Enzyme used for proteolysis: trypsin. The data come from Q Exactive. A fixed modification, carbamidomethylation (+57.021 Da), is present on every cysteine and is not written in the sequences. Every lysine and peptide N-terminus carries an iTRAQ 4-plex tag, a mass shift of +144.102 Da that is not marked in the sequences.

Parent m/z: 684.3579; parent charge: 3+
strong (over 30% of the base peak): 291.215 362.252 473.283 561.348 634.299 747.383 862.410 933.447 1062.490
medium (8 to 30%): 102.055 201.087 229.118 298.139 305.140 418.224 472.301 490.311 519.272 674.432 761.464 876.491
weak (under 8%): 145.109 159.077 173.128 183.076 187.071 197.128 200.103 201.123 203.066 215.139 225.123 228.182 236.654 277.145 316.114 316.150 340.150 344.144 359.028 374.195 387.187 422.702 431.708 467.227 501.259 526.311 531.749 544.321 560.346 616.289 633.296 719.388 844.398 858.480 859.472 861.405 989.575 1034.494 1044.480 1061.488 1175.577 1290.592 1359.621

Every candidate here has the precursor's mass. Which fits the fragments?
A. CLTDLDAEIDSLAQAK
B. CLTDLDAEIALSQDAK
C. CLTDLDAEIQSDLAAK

Answer: A
Matched b and y ions per candidate: 18 for A, 13 for B and 13 for C.

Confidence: 99%
Labelled peaks: 102.06 [Imm-E] | 145.11 [intact tag] | 159.08 [int(DA-CO)] | 173.13 [int(SL-CO)] | 183.08 [int(AE-H2O)] | 187.07 [int(DA)] | 197.13 [int(LT-H2O)] | 200.10 [int(AQ)] | 201.09 [int(AE)] | 201.12 [int(SL)] | 203.07 [int(DS)] | 215.14 [int(LT)] | 229.12 [int(DL)] | 277.15 [a1+] | 291.22 [y1+] | 298.14 [int(IDS-H2O)] | 305.14 [b1+] | 316.11 [int(DAE)] | 316.15 [int(IDS)] | 344.14 [int(DLD)] | 362.25 [y2+] | 387.19 [int(DSLA)] | 418.22 [b2+] | 472.30 [y3-H2O+] | 473.28 [y3-NH3+] | 490.31 [y3+] | 501.26 [b3-H2O+] | 519.27 [b3+] | 544.32 [y4-NH3+] | 561.35 [y4+] | 616.29 [b4-H2O+] | 634.30 [b4+] | 674.43 [y5+] | 719.39 [a5+] | 747.38 [b5+] | 761.46 [y6+] | 844.40 [b6-H2O+] | 858.48 [y7-H2O+] | 859.47 [y7-NH3+] | 862.41 [b6+] | 876.49 [y7+] | 933.45 [b7+] | 989.58 [y8+] | 1034.49 [a8+] | 1044.48 [b8-H2O+] | 1062.49 [b8+] | 1175.58 [b9+] | 1290.59 [b10+] | 1359.62 [b11-H2O+]